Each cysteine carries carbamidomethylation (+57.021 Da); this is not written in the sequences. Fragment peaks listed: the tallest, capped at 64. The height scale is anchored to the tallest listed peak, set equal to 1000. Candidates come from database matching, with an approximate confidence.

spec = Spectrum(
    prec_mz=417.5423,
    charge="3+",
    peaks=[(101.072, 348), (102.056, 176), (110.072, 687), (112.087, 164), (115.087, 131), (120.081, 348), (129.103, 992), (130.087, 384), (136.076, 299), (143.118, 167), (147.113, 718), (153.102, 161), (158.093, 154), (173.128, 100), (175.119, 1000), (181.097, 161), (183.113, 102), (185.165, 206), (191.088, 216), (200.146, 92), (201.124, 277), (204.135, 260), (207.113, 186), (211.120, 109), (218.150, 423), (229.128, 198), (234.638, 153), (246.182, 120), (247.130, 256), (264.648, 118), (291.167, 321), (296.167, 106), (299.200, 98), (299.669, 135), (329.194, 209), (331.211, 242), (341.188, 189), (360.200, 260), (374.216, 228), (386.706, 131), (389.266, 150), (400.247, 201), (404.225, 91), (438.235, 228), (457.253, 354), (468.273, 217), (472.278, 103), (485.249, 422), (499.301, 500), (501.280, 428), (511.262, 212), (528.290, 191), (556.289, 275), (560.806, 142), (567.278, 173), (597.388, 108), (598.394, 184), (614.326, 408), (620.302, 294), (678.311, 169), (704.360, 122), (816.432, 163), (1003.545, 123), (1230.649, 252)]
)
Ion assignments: 147.113: y1 | 204.135: y2 | 291.167: y3 | 438.235: y4 | 567.278: y5 | 485.249: b4 | 556.289: b5 | 129.103: y1-H2O | 130.087: y1-NH3 | 678.311: y6-NH3 | 211.120: b2-NH3 | 329.194: a3 | 457.253: a4 | 528.290: a5 | 101.072: imm Q | 102.056: imm E | 112.087: imm R-NH3 | 120.081: imm F
Peptide matches:
* AREQAQEFSGK, 99%
Monoisotopic mass: 1249.6051 Da | Backbone bonds with an ion: 7 of 10 | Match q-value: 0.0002 | From protein: DSBA-like thioredoxin domain protein (SRIMR7_29765, A0ABY3Z9Y3) | Protein positions: 136-146 | Taxon: Streptomyces rimosus | Residues whose order the peaks leave open: A1-Q4

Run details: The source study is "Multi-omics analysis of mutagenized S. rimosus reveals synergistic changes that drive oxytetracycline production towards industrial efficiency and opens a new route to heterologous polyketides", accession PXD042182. Taxonomy: Streptomyces rimosus subsp. rimosus. Sample details: material: cells. Protein cleavage by trypsin. The instrument was Q Exactive HF. Note that fragments of known charge are reported as if singly charged.